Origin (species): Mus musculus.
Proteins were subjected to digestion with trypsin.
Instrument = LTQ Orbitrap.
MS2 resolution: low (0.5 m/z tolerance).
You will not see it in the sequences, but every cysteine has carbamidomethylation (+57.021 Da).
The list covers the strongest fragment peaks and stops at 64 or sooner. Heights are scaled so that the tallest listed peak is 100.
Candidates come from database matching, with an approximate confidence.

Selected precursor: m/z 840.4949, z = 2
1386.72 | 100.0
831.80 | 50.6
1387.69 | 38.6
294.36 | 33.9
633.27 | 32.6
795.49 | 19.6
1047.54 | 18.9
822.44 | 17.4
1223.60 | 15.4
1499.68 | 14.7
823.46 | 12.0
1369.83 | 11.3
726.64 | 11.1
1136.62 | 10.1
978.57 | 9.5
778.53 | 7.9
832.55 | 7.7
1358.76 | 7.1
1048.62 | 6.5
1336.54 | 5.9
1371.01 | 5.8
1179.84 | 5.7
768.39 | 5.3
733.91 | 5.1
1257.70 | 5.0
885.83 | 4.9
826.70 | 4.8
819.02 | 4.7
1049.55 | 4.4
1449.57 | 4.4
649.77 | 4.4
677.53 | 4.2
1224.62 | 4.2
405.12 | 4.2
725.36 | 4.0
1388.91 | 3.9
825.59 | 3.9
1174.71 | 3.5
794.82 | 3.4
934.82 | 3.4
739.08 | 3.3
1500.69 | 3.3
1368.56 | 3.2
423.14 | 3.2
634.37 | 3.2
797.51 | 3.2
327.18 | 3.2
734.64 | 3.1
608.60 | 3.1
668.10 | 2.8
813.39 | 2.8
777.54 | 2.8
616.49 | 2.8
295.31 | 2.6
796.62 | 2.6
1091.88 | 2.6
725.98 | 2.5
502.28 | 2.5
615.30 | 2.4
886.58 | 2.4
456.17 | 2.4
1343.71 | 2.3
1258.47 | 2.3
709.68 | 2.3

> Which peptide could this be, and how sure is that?
NVILSSAAER[Label:13C(6)]PLEIR[Label:13C(6)] (0.99)

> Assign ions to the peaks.
b13 1386.72
p-H2O++ 831.80
b13 iso1 1387.69
y2 294.36
y5 633.27
y6 795.49
b10 1047.54
y11-NH3 1223.60
b14 1499.68
b13-NH3 1369.83
y10-NH3 1136.62
y8-NH3 978.57
y6-NH3 778.53
a13 1358.76
b13-NH3 iso1 1371.01
y13++ 733.91
b12 1257.70
y12++ 677.53
y11-NH3 iso1 1224.62
y3-H2O 405.12
b14 iso1 1500.69
y5 iso1 634.37
b3 327.18
y6-H2O 777.54
y6 iso1 796.62
y5-H2O 615.30

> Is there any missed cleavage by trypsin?
Missed sites: 0.